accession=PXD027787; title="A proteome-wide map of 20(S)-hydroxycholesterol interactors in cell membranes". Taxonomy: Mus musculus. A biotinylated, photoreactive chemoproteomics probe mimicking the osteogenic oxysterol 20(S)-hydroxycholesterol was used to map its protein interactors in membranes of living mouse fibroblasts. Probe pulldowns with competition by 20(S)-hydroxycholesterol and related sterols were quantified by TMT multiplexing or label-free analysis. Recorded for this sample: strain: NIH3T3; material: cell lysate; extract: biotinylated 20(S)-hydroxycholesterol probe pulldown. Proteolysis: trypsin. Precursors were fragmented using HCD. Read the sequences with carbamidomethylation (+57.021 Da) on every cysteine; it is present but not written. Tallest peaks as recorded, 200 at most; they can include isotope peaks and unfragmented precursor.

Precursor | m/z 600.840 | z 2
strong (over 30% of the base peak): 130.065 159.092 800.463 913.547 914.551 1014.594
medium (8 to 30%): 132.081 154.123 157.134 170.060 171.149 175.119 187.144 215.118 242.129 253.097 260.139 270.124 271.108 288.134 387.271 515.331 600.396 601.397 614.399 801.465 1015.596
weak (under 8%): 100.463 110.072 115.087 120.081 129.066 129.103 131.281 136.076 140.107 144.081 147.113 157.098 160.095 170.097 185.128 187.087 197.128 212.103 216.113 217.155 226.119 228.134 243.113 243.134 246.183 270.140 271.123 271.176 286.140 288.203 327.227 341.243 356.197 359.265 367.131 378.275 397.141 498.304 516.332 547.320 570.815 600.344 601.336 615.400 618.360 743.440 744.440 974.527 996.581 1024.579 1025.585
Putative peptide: WTLGEVQVLR (high, 99%)
Molecular formula: C55H89N15O15
Calculated monoisotopic mass: 1199.6663 Da
Cleavages seen: 9 of 9
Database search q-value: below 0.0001
Organism: Mus musculus
Observed mass: 1199.665 Da
Residues the ladder does not order: none
Peak identities: 159.092 is imm(W) | 160.095 is imm(W) M+1 | 175.119 is y1 | 228.134 is internal-VQ | 260.139 is a2 | 270.124 is b2-H2O | 271.176 is y2-NH3 | 286.140 is internal-GEV | 288.134 is b2 | 288.203 is y2 | 387.271 is y3 | 498.304 is y4-NH3 | 515.331 is y4 | 516.332 is y4 M+1 | 614.399 is y5 | 615.400 is y5 M+1 | 743.440 is y6 | 744.440 is y6 M+1 | 800.463 is y7 | 801.465 is y7 M+1 | 913.547 is y8 | 914.551 is y8 M+1 | 996.581 is y9-H2O | 1014.594 is y9 | 1015.596 is y9 M+1